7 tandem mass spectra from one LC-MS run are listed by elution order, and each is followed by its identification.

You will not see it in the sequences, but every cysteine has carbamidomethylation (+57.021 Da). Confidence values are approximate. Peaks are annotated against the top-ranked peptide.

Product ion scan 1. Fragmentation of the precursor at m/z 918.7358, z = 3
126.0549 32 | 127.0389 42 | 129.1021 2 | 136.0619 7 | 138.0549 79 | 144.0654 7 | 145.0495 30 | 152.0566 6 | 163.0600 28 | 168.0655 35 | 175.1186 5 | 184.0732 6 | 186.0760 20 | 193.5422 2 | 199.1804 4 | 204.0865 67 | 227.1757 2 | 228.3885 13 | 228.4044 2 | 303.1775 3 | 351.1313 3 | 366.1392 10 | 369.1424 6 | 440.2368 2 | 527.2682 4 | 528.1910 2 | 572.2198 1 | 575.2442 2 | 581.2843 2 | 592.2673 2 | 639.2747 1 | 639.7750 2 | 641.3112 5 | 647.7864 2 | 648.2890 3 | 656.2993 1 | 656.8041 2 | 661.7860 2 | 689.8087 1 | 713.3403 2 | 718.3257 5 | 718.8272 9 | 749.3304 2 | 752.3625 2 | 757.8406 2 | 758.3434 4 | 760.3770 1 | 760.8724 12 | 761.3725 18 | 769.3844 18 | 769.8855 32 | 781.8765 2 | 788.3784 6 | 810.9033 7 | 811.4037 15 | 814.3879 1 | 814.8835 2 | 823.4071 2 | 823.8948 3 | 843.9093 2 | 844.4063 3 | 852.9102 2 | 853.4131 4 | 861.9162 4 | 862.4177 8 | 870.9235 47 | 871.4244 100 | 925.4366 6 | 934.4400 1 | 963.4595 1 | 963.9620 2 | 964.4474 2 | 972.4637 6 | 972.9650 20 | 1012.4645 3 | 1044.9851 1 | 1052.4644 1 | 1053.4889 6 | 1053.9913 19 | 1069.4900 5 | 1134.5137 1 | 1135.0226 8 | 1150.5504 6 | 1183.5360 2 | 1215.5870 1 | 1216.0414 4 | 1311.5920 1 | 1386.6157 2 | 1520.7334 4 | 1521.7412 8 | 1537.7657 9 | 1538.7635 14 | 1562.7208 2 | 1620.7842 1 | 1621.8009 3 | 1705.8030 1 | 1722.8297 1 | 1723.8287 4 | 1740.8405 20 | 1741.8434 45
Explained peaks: y1+ = 175.1186, y2+ = 303.1775, y3+ = 440.2368, y4+ = 527.2682, y5+ = 641.3112, y6+ = 788.3784, y7+ = 925.4366, y8+ = 1012.4645, y9+ = 1069.4900, y10+ = 1183.5360, y10++ = 592.2673, y11+ = 1311.5920, y11++ = 656.2993, b2+ = 227.1757, y9-NH3+ = 1052.4644, y11-NH3++ = 647.7864, a2+ = 199.1804, HexNAc fragment oxonium = 138.0549, HexNAc fragment oxonium = 144.0654, HexNAc-2H2O oxonium = 168.0655, HexNAc-H2O oxonium = 186.0760, HexNAc oxonium = 204.0865, HexHexNAc oxonium = 366.1392, Hex2HexNAc oxonium = 528.1910, Y0++ = 769.3844, Y1++ = 870.9235, Y2++ = 972.4637, Y3++ = 1053.4889, Y4++ = 1134.5137, Y0+ = 1537.7657, Y1+ = 1740.8405, y11-NH3++ isotope = 648.2890, y11++ isotope = 656.8041, Y0++ isotope = 769.8855, Y0+ isotope = 1538.7635
Interpretation: LLQN[Glycan:HexNAc2Hex5]GSHFNSHQR
Est. probability: 90%
Mass error: +3.0 ppm
Bonds covered: 11 of 12

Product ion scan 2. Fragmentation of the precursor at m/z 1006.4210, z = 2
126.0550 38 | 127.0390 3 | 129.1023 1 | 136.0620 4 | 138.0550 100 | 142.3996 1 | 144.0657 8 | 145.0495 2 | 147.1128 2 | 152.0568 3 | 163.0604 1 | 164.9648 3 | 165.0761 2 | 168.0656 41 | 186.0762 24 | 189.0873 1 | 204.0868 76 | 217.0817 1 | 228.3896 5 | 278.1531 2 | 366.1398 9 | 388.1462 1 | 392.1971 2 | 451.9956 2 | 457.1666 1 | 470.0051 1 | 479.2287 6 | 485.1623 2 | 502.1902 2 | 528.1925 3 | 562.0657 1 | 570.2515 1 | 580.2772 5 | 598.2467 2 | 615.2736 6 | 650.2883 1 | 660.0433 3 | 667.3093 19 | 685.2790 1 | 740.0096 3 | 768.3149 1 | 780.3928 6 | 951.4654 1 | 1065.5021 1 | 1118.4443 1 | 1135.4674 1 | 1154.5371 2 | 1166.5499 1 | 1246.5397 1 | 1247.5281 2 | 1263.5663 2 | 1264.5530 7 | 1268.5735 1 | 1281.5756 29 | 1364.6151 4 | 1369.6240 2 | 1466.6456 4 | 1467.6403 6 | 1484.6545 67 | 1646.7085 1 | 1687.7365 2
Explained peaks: y1+ = 147.1128, y2+ = 278.1531, y3+ = 392.1971, y4+ = 479.2287, y5+ = 580.2772, y6+ = 667.3093, y7+ = 780.3928, y9+ = 951.4654, y10+ = 1065.5021, y11+ = 1166.5499, b2+ = 217.0817, b4+ = 388.1462, b5+ = 502.1902, b6+ = 615.2736, b11+ = 1135.4674, y1-H2O+ = 129.1023, y6-NH3+ = 650.2883, b5-NH3+ = 485.1623, b6-NH3+ = 598.2467, b7-NH3+ = 685.2790, b11-NH3+ = 1118.4443, a2+ = 189.0873, HexNAc fragment oxonium = 138.0550, HexNAc fragment oxonium = 144.0657, HexNAc-2H2O oxonium = 168.0656, HexNAc-H2O oxonium = 186.0762, HexNAc oxonium = 204.0868, HexHexNAc oxonium = 366.1398, Hex2HexNAc oxonium = 528.1925, Y0+ = 1281.5756, Y1+ = 1484.6545, Y2+ = 1687.7365
Interpretation: DTNGN[Glycan:HexNAc2Hex2]ISTSNMK
Est. probability: 90%
Mass error: -1.8 ppm
Bonds covered: 11 of 11

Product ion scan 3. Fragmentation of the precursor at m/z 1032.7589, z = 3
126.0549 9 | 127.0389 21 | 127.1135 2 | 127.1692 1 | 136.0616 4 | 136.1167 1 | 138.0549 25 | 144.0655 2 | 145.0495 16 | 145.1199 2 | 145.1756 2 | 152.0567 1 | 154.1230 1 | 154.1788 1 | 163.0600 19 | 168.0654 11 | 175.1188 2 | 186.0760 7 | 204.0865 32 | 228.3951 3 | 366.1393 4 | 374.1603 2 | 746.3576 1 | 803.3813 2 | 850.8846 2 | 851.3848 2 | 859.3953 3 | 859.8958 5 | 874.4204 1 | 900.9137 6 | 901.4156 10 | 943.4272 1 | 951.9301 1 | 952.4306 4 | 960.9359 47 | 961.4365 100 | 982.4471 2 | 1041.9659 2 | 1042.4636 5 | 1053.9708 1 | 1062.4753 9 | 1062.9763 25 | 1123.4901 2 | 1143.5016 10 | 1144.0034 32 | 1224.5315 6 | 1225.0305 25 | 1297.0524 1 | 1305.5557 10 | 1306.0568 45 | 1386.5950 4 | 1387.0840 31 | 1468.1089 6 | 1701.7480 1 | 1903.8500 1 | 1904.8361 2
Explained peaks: y1+ = 175.1188, y6+ = 746.3576, y7+ = 803.3813, y8+ = 874.4204, b3+ = 374.1603, HexNAc fragment oxonium = 138.0549, HexNAc fragment oxonium = 144.0655, HexNAc-2H2O oxonium = 168.0654, HexNAc-H2O oxonium = 186.0760, HexNAc oxonium = 204.0865, HexHexNAc oxonium = 366.1393, Y0++ = 859.3953, Y1++ = 960.9359, Y2++ = 1062.4753, Y3++ = 1143.5016, Y4++ = 1224.5315, Y5++ = 1305.5557, Y0++ isotope = 859.8958, Y1++ isotope = 961.4365
Interpretation: GCRPTN[Glycan:HexNAc2Hex6]ASAGPLCSNR
Est. probability: 90%
Mass error: +0.2 ppm
Bonds covered: 5 of 15

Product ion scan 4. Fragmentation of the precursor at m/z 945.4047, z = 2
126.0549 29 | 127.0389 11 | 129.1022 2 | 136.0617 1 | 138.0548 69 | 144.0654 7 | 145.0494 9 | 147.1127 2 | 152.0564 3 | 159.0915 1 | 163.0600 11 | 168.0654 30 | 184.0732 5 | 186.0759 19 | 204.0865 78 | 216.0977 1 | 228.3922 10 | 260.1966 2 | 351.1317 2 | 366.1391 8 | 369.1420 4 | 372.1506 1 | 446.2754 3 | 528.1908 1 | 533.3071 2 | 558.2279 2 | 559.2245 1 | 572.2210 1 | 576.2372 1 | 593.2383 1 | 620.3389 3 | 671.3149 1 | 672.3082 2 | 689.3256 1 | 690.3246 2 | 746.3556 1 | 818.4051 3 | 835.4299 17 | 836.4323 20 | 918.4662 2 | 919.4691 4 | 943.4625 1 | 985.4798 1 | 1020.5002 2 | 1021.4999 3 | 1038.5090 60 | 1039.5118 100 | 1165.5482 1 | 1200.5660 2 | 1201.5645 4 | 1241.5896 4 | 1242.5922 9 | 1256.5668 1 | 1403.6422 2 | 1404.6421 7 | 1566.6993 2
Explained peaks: y1+ = 147.1127, y2+ = 260.1966, y3+ = 446.2754, y4+ = 533.3071, y5+ = 620.3389, b2+ = 216.0977, b5+ = 576.2372, b6+ = 689.3256, y1-H2O+ = 129.1022, b4-H2O+ = 372.1506, b5-H2O+ = 558.2279, b6-H2O+ = 671.3149, HexNAc fragment oxonium = 138.0548, HexNAc fragment oxonium = 144.0654, HexNAc-2H2O oxonium = 168.0654, HexNAc-H2O oxonium = 186.0759, HexNAc oxonium = 204.0865, HexHexNAc oxonium = 366.1391, Hex2HexNAc oxonium = 528.1908, Y0+ = 835.4299, Y1+ = 1038.5090, Y2+ = 1241.5896, Y3+ = 1403.6422, Imm-W = 159.0915
Interpretation: TN[Glycan:HexNAc2Hex4]SSWLK
Est. probability: 90%
Mass error: +0.7 ppm
Bonds covered: 5 of 6

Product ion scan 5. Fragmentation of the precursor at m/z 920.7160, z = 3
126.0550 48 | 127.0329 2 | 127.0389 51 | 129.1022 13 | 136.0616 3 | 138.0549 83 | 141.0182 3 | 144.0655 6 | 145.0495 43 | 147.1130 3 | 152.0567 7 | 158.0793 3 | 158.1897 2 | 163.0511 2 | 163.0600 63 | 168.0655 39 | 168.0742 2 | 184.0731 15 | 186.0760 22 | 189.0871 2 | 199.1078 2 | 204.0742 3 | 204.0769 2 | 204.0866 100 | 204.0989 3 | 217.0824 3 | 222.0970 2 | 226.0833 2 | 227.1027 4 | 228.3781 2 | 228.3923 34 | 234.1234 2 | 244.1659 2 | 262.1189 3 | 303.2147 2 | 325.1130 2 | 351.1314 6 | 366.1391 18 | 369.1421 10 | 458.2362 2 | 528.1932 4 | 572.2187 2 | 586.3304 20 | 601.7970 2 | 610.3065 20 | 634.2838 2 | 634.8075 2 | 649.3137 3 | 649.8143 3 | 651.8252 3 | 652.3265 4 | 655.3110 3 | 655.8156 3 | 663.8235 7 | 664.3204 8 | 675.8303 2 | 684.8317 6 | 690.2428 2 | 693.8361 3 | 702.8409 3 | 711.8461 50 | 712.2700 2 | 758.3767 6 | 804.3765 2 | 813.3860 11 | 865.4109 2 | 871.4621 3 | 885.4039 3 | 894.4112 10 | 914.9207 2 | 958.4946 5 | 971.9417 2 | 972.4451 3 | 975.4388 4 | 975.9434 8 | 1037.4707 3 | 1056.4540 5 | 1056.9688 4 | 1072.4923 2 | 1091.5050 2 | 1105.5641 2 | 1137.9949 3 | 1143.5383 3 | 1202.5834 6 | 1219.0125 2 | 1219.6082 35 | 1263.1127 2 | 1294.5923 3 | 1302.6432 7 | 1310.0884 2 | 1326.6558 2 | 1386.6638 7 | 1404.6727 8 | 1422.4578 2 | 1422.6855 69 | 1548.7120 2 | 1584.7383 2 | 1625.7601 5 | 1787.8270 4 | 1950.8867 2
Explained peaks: y1+ = 147.1130, y2+ = 303.2147, y5+ = 586.3304, y7+ = 758.3767, y8+ = 871.4621, y9+ = 958.4946, y10+ = 1105.5641, b2+ = 262.1189, b6+ = 634.2838, y1-H2O+ = 129.1022, a2+ = 234.1234, HexNAc fragment oxonium = 138.0549, HexNAc fragment oxonium = 144.0655, HexNAc-2H2O oxonium = 168.0655, HexNAc-H2O oxonium = 186.0760, HexNAc oxonium = 204.0866, HexHexNAc oxonium = 366.1391, Hex2HexNAc oxonium = 528.1932, Y0++ = 610.3065, Y1++ = 711.8461, Y2++ = 813.3860, Y3++ = 894.4112, Y4++ = 975.4388, Y0+ = 1219.6082, Y1+ = 1422.6855, Y2+ = 1625.7601, Y3+ = 1787.8270, int. PE-CO = 199.1078, int. PE = 227.1027, Y4++ isotope = 975.9434
Interpretation: N[Glycan:HexNAc2Hex7]FSIGDGPERK
Est. probability: 90%
Mass error: -0.6 ppm
Bonds covered: 7 of 10

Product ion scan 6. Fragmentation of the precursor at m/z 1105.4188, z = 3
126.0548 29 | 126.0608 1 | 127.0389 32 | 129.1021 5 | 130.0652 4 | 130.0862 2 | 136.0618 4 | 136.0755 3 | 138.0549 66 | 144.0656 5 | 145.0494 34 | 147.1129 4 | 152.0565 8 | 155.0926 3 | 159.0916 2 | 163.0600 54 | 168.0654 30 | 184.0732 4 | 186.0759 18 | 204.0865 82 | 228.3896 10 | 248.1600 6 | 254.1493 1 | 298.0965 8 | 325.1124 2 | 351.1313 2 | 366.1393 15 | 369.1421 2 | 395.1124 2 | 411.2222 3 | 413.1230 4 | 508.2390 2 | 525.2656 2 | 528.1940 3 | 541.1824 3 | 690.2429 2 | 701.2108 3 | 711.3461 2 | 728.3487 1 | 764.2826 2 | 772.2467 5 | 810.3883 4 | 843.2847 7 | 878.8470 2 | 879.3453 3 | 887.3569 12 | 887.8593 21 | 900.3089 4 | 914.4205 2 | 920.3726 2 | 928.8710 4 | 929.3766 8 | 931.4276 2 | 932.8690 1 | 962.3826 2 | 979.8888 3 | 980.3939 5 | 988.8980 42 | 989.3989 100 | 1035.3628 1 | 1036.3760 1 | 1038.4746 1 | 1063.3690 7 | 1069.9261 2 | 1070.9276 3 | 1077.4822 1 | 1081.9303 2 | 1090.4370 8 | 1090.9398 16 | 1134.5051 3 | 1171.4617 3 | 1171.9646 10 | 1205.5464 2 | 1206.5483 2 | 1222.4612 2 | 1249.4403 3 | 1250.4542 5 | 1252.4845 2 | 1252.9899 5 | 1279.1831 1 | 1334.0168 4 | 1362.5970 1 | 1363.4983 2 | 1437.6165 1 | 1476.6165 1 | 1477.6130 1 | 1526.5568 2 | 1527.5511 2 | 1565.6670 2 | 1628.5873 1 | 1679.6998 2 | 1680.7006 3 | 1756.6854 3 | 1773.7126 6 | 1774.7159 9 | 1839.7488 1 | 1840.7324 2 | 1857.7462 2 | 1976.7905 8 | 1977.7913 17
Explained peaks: y1+ = 147.1129, y2+ = 248.1600, y3+ = 411.2222, y4+ = 525.2656, y5+ = 711.3461, y7+ = 931.4276, y12+ = 1476.6165, b2+ = 298.0965, b3+ = 413.1230, b4+ = 541.1824, b5+ = 701.2108, b6+ = 772.2467, b7+ = 843.2847, b8+ = 900.3089, b9+ = 1063.3690, b10+ = 1249.4403, b11+ = 1363.4983, b12+ = 1526.5568, y1-H2O+ = 129.1021, y1-NH3+ = 130.0862, y4-NH3+ = 508.2390, b3-H2O+ = 395.1124, HexNAc fragment oxonium = 138.0549, HexNAc fragment oxonium = 144.0656, HexNAc-2H2O oxonium = 168.0654, HexNAc-H2O oxonium = 186.0759, HexNAc oxonium = 204.0865, HexHexNAc oxonium = 366.1393, Hex2HexNAc oxonium = 528.1940, Y0++ = 887.3569, Y1++ = 988.8980, Y2++ = 1090.4370, Y3++ = 1171.4617, Y4++ = 1252.4845, Y0+ = 1773.7126, Y1+ = 1976.7905, Imm-Y = 136.0755, Imm-W = 159.0916, Y0++ isotope = 887.8593, Y2++ isotope = 1090.9398, b10+ isotope = 1250.4542, Y4++ isotope = 1252.9899, y12+ isotope = 1477.6130, b12+ isotope = 1527.5511, Y0+ isotope = 1774.7159, Y1+ isotope = 1977.7913
Interpretation: HCDQCAAGYWN[Glycan:HexNAc2Hex7]YTK
Est. probability: 90%
Mass error: +0.8 ppm
Bonds covered: 12 of 13

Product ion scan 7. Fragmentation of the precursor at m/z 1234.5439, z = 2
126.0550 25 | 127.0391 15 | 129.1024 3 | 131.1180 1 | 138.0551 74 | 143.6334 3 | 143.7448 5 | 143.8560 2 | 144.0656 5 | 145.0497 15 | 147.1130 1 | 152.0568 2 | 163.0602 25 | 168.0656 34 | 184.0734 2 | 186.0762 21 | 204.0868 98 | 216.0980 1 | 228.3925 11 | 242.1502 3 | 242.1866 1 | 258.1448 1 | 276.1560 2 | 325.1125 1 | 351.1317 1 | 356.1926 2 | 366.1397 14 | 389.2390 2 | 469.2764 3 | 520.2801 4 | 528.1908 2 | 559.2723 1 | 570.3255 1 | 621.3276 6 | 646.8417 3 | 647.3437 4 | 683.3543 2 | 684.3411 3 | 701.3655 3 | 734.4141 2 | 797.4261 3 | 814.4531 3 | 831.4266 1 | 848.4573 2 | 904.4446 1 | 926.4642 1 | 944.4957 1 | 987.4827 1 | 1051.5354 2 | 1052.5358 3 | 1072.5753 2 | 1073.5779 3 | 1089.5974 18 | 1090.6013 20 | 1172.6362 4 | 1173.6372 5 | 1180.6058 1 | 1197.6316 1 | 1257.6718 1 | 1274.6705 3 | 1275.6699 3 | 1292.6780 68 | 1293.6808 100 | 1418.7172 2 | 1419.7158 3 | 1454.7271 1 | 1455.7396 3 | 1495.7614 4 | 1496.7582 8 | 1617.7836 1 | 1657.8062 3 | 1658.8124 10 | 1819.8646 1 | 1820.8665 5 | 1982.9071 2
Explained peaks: y1+ = 147.1130, y2+ = 276.1560, y3+ = 389.2390, y4+ = 520.2801, y5+ = 621.3276, y6+ = 734.4141, y7+ = 848.4573, b2+ = 242.1502, b3+ = 356.1926, b4+ = 469.2764, b5+ = 570.3255, b6+ = 701.3655, b7+ = 814.4531, y1-H2O+ = 129.1024, y2-H2O+ = 258.1448, y7-NH3+ = 831.4266, b6-H2O+ = 683.3543, b6-NH3+ = 684.3411, b7-NH3+ = 797.4261, b8-NH3+ = 926.4642, HexNAc fragment oxonium = 138.0551, HexNAc fragment oxonium = 144.0656, HexNAc-2H2O oxonium = 168.0656, HexNAc-H2O oxonium = 186.0762, HexNAc oxonium = 204.0868, HexHexNAc oxonium = 366.1397, Hex2HexNAc oxonium = 528.1908, Y1++ = 646.8417, Y0+ = 1089.5974, Y1+ = 1292.6780, Y2+ = 1495.7614, Y3+ = 1657.8062, Y4+ = 1819.8646, Y1++ isotope = 647.3437, Y0+ isotope = 1090.6013, Y1+ isotope = 1293.6808, Y2+ isotope = 1496.7582
Interpretation: IQN[Glycan:HexNAc2Hex6]LTMIEK
Est. probability: 90%
Mass error: +3.1 ppm
Bonds covered: 7 of 8

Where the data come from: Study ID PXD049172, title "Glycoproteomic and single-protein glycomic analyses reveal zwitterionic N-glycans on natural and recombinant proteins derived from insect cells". Species in the dataset: Spodoptera frugiperda and Trichoplusia ni. Conditions of this sample: strain: Sf9; material: whole cell lysate; medium: IPL-41 medium without additives; time: 4 days; extract: tryptic glycopeptides, IP-HILIC enriched; fraction: IP-HILIC fraction 37. The protease used was trypsin. These spectra were measured on Orbitrap Exploris 480.